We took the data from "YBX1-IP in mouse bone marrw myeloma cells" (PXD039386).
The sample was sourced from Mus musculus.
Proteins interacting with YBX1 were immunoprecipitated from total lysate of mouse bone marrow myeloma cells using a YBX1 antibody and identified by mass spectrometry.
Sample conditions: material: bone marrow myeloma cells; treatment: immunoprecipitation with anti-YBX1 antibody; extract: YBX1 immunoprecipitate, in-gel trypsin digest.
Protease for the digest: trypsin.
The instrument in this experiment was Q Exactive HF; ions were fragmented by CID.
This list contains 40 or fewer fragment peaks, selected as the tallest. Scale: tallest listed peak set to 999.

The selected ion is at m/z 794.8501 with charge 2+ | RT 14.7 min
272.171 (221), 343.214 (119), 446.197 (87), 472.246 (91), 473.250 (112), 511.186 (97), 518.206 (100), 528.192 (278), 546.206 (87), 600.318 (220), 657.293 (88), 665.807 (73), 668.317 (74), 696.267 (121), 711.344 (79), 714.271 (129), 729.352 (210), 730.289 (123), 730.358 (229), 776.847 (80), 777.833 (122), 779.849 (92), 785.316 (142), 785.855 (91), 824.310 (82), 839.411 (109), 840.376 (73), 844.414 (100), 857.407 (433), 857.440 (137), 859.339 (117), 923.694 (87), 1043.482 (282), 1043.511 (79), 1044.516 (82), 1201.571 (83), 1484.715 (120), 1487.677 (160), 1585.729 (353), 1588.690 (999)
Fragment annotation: {"y(2) +PR": 272.171, "y(3) +A": 343.214, "y(4) +E": 472.246, "y(5) +Q": 600.318, "y(6) +E": 729.352, "y(7) +Q": 857.407, "y(8) +W": 1043.482, "y(10) +GT": 1201.571, "y(11)(2+) +E": 665.807, "b(5)": 546.206, "y(6)-H2O": 711.344, "y(7)-H2O": 839.411, "y(7)-NH3": 840.376, "y(11)-NH3(2+)": 657.293, "b(5)-H2O": 528.192, "b(6)-H2O": 714.271, "a(5)": 518.206, "p-H2O(2+)": 785.855, "p": 1588.690}
Best hit: EEEGTWQEQEAPR
Match probability: 99%
Runners-up: none found
Backbone bonds with an ion: 9 of 12
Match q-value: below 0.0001
Protein: [F-actin]-monooxygenase MICAL2 (Mical2, Q8BML1)
Protein positions: 1068-1080